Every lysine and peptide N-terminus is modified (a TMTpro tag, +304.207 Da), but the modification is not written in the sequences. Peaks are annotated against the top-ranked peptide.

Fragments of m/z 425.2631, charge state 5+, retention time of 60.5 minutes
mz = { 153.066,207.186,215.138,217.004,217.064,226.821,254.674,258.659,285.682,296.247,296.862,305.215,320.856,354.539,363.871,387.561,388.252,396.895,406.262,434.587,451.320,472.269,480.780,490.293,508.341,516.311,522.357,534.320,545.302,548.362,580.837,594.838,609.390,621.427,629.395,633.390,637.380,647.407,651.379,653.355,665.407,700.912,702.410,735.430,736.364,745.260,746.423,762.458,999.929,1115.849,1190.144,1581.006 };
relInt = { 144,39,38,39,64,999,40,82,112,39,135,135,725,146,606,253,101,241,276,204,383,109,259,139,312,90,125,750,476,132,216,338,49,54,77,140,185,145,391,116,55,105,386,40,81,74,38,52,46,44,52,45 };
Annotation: {"y1+ +K": 451.320, "y2+ +G": 508.341, "y2++": 254.674, "y3+ +T": 609.390, "b5++": 480.780, "b5+++": 320.856, "b6++ +E": 545.302, "b6+++": 363.871, "b7++ +V": 594.838, "b7+++": 396.895, "b8++ +I": 651.379, "b8+++": 434.587, "b9++ +V": 700.912, "b5-NH3++": 472.269, "internal LT": 215.138, "cleaved tag": 305.215}
Interpretation: IRRDDEVIVLTGK - near certain, 99%
Modifications: only the fixed ones; Elemental formula: C81[13C]14H166N22[15N]4O27; Monoisotopic mass: 2121.2767 Da; Error: +1.1 ppm; Observed mass: 2121.279 Da

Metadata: The protein sample was treated with trypsin for digestion. Spectra from Orbitrap Fusion Lumos.